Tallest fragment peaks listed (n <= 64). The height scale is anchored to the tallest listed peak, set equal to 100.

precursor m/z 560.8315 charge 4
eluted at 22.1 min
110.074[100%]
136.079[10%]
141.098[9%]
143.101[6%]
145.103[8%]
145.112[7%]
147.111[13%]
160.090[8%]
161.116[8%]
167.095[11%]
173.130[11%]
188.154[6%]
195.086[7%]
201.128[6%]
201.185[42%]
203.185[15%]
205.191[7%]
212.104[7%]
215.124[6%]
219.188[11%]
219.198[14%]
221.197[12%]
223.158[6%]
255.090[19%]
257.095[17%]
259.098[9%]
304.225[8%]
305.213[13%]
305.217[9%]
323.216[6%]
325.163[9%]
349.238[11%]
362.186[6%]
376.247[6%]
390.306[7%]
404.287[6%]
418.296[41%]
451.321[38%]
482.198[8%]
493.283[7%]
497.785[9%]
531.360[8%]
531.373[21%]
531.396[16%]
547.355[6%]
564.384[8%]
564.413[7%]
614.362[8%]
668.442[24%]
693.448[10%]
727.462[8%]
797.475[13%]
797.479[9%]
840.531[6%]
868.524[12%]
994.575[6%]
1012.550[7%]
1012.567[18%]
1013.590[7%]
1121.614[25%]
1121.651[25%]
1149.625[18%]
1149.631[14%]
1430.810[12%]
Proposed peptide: [+304.2054]-LLHEASGHVVTVELK[+304.2054] (99%)
Mass error: -8.1 ppm
Neutral mass: 2239.297 Da
Order not shown by the fragments: S6-G7, V9-V12
Ions assigned: 110.074 is immonium H, 305.213 is cleaved tag, 390.306 is a1, 418.296 is b1, 451.321 is y1, 497.785 is b7-H2O++, 531.373 is b2, 564.413 is y2, 668.442 is b3, 693.448 is y3, 797.479 is b4, 840.531 is a5, 868.524 is b5, 994.575 is b7-H2O, 1012.567 is b7, 1149.631 is b8, 1430.810 is b11-H2O

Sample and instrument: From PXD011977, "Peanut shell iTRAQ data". Sample species: Arachis hypogaea. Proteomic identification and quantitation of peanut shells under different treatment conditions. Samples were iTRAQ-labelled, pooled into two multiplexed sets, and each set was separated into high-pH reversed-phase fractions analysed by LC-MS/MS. Protein digestion was performed with trypsin. Data acquired on TripleTOF 5600.